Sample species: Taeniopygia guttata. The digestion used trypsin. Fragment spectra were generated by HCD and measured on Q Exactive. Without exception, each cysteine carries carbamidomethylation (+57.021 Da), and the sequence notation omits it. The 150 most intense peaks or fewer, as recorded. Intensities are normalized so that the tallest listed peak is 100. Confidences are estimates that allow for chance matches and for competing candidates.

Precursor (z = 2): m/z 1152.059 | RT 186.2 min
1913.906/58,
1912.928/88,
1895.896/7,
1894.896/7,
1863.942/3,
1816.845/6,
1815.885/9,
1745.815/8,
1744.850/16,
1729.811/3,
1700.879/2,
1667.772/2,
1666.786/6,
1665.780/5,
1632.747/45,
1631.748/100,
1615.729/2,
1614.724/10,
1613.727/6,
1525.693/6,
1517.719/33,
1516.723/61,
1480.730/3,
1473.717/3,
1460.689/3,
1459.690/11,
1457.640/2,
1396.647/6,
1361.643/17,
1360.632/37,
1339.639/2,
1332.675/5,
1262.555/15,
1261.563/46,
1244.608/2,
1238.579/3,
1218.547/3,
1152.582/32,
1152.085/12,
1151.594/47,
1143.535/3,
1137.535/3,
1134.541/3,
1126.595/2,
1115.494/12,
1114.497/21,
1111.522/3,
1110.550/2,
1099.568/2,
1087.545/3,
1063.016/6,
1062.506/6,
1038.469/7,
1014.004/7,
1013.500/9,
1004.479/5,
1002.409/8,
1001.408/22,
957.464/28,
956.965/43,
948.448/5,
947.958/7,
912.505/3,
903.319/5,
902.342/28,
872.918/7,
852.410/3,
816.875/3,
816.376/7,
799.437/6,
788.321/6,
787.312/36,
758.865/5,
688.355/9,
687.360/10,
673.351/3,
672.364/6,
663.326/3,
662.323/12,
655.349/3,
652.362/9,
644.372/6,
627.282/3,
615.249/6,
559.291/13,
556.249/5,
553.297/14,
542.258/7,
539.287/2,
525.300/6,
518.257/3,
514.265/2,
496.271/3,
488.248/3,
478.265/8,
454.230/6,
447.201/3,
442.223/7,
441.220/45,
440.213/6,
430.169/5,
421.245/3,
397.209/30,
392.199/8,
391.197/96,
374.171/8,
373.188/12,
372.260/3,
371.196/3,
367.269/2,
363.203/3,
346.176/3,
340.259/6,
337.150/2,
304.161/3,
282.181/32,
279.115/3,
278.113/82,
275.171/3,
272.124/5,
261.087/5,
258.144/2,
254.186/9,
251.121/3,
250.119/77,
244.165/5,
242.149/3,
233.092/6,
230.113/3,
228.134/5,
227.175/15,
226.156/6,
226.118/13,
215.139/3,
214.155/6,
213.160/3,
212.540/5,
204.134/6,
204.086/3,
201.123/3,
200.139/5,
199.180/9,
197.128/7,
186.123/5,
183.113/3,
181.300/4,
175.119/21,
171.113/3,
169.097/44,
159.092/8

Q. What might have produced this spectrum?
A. NYLPAIN(deam)GVVFLVDCADHER (99%)

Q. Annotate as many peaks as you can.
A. 175.119 (y1), 304.161 (y2), 441.220 (y3), 556.249 (y4), 627.282 (y5), 787.312 (y6), 902.342 (y7), 1001.408 (y8), 1114.497 (y9), 1261.563 (y10), 1360.632 (y11), 1459.690 (y12), 1516.723 (y13), 758.865 (y13^2), 1631.748 (y14), 816.376 (y14^2), 1744.850 (y15), 872.918 (y15^2), 1815.885 (y16), 1912.928 (y17), 956.965 (y17^2), 1013.500 (y18^2), 278.113 (b2), 391.197 (b3), 488.248 (b4), 559.291 (b5), 672.364 (b6), 1613.727 (y14-H2O), 1614.724 (y14-NH3), 1894.896 (y17-H2O), 947.958 (y17-H2O^2), 948.448 (y17-NH3^2), 261.087 (b2-NH3), 373.188 (b3-H2O), 374.171 (b3-NH3), 542.258 (b5-NH3), 655.349 (b6-NH3), 250.119 (a2), 363.203 (a3), 644.372 (a6), 1143.535 (precursor-NH3^2), 169.097 (PA internal), 213.160 (LV internal), 272.124 (N(deam)GV internal), 282.181 (LPA internal), 371.196 (N(deam)GVV internal), 397.209 (PAIN(deam) internal), 454.230 (PAIN(deam)G internal), 553.297 (PAIN(deam)GV internal), 251.121 (a2 13C), 279.115 (b2 13C), 392.199 (b3 13C), 442.223 (y3 13C), 788.321 (y6 13C), 816.875 (y14^2 13C), 957.464 (y17^2 13C), 1002.409 (y8 13C), 1014.004 (y18^2 13C), 1115.494 (y9 13C), 1361.643 (y11 13C), 1460.689 (y12 13C), 1517.719 (y13 13C), 1615.729 (y14-NH3 13C), 1632.747 (y14 13C), 1895.896 (y17-H2O 13C)